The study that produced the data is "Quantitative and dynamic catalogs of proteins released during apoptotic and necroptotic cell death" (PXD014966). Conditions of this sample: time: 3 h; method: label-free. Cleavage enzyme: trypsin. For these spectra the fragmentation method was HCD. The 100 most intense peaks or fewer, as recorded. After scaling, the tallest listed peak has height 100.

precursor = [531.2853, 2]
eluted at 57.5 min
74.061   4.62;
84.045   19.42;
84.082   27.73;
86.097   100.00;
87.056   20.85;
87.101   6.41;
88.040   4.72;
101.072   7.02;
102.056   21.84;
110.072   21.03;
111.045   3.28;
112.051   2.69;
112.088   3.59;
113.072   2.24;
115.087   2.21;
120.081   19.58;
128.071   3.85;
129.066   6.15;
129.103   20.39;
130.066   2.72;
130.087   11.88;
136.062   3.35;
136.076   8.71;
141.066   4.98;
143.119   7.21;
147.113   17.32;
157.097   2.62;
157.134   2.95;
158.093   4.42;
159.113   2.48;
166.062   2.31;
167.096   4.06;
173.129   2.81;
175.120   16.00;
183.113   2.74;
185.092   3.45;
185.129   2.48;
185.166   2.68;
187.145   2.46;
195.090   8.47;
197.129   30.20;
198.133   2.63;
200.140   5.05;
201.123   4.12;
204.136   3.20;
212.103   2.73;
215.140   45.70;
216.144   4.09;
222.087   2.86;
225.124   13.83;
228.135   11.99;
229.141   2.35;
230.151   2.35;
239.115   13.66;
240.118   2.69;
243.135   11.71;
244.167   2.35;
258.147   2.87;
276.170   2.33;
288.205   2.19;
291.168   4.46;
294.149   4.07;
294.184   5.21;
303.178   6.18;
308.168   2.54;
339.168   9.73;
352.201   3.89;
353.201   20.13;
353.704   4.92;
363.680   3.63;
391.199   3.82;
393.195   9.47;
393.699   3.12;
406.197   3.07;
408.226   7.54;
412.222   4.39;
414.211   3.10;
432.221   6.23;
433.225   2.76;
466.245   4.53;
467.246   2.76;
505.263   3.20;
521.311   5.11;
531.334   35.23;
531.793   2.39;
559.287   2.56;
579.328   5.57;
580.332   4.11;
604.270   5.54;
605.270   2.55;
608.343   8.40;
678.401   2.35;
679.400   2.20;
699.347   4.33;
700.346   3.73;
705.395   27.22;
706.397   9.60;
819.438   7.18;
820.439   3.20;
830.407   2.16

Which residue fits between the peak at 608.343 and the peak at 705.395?
The spacing comes out at 97.052. That corresponds to proline (P), residue mass 97.053.

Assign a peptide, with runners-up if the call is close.
1. ELNPSLNFK | almost certain

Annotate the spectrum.
imm L/I = 86.097; a2 = 215.140; imm K-17 = 84.082; y6 = 705.395; a1 = 102.056; imm N = 87.056; y1-18 = 129.103; y6^2 = 353.201; imm F = 120.081; imm E-18 = 84.045; y1 = 147.113; b2-18 = 225.124; int. LN = 228.135; y1-17 = 130.087; b2 = 243.135; b3-18 = 339.168; y6 isotope = 706.397; y5 = 608.343; y3 = 408.226; y7 = 819.438; imm L/I isotope = 87.101; y2 = 294.184; y4 = 521.311; int. LN-28 = 200.140; y6^2 isotope = 353.704; int. LNPS = 412.222; int. SL = 201.123; a2 isotope = 216.144; y3-17 = 391.199; int. PS = 185.092; y7 isotope = 820.439; int. SL-28 = 173.129; int. SL-18 = 183.113; int. NP = 212.103; int. PS-28 = 157.097; int. PSLNF = 559.287; int. LN isotope = 229.141; y2-18 = 276.170

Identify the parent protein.
CCR4-NOT transcription complex subunit 1 (CNOT1, A5YKK6), residues 347 to 355.

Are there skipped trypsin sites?
No, none.